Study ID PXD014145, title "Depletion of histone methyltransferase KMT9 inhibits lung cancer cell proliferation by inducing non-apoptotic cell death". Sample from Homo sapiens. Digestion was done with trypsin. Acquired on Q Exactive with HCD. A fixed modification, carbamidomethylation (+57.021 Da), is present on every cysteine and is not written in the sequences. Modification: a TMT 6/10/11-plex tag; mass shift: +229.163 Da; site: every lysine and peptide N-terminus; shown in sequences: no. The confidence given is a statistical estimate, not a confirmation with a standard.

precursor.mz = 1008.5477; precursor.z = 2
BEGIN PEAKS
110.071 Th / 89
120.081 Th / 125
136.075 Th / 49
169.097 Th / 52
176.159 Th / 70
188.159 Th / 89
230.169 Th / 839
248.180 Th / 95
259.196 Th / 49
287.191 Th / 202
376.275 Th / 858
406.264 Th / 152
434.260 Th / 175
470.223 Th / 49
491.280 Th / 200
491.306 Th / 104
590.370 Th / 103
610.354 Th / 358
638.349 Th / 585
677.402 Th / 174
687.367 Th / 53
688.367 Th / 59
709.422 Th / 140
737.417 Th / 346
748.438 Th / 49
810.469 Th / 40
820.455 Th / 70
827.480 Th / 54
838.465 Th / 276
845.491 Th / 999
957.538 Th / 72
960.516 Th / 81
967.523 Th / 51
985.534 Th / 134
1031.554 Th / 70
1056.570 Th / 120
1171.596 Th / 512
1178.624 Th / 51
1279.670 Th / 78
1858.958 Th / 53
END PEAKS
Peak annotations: 376.28 [y1 +K], 491.31 [y2 +D], 590.37 [y3 +V], 677.40 [y4 +S], 748.44 [y5 +A], 845.49 [y6 +P], 960.52 [y7 +D], 1031.55 [y8 +A], 1178.62 [y9 +F], 1279.67 [y10 +T], 287.19 [b1 +G], 434.26 [b2 +F], 491.28 [b3 +G], 638.35 [b4 +F], 737.42 [b5 +V], 838.47 [b6 +T], 985.53 [b7 +F], 1056.57 [b8 +A], 1171.60 [b9 +D], 827.48 [y6-H2O], 820.46 [b6-H2O], 967.52 [b7-H2O], 259.20 [a1], 406.26 [a2], 610.35 [a4], 709.42 [a5], 810.47 [a6], 957.54 [a7], 169.10 [internal-PA], 470.22 [internal-PASVD], 120.08 [immonium F], 230.17 [cleaved tag]
What it could be:
1) GFGFVTFADPASVDK - near certain, 99%
Modified residues: only the fixed ones; Elemental formula: C89[13C]8H144N18[15N]2O26; Precursor mass error: +1.9 ppm; Backbone bonds with an ion: 14 of 14; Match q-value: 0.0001; From protein: RNA-binding protein Musashi homolog 2 (MSI2, Q96DH6); Residues: 63-77; Measured neutral mass: 2015.081 Da; Residues the ladder does not order: none